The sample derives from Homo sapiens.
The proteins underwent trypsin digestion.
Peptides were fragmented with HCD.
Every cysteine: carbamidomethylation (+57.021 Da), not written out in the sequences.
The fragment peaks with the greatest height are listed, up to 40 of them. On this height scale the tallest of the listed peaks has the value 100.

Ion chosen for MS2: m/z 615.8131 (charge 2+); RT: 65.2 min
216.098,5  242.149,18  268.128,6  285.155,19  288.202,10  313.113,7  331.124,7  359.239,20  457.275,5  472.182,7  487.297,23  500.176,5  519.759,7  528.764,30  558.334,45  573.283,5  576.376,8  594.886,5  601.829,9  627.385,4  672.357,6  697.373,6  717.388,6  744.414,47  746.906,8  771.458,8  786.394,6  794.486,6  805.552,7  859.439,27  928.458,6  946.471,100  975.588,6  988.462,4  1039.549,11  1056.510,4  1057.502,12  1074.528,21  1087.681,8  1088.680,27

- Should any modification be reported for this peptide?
  Yes, this peptide has carbamylation on the N-terminus.

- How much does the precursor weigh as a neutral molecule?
  Evaluating 2 × (m/z − 1.00728) gives 1229.612 Da.

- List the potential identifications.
  1. (carb)-IQSDWAQALR (confidence 99%)

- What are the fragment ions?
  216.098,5 [int QS]  242.149,18 [unknown]  268.128,6 [b(2)-NH3]  285.155,19 [b(2)]  288.202,10 [y(2)]  313.113,7 [int QSD-H2O]  331.124,7 [int QSD]  359.239,20 [y(3)]  457.275,5 [unknown]  472.182,7 [unknown]  487.297,23 [y(4)]  500.176,5 [unknown]  519.759,7 [unknown]  528.764,30 [y(9)-H2O 2+]  558.334,45 [y(5)]  573.283,5 [unknown]  576.376,8 [unknown]  594.886,5 [unknown]  601.829,9 [unknown]  627.385,4 [unknown]  672.357,6 [unknown]  697.373,6 [unknown]  717.388,6 [unknown]  744.414,47 [y(6)]  746.906,8 [unknown]  771.458,8 [unknown]  786.394,6 [unknown]  794.486,6 [unknown]  805.552,7 [unknown]  859.439,27 [y(7)]  928.458,6 [y(8)-H2O]  946.471,100 [y(8)]  975.588,6 [unknown]  988.462,4 [unknown]  1039.549,11 [unknown]  1056.510,4 [b(9)]  1057.502,12 [y(9)-NH3]  1074.528,21 [y(9)]  1087.681,8 [unknown]  1088.680,27 [unknown]

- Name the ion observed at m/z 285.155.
  The ion b(2) gives the peak at m/z 285.155; it corresponds to the first 2 residues (IQ), charge 1+.

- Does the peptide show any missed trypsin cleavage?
  No.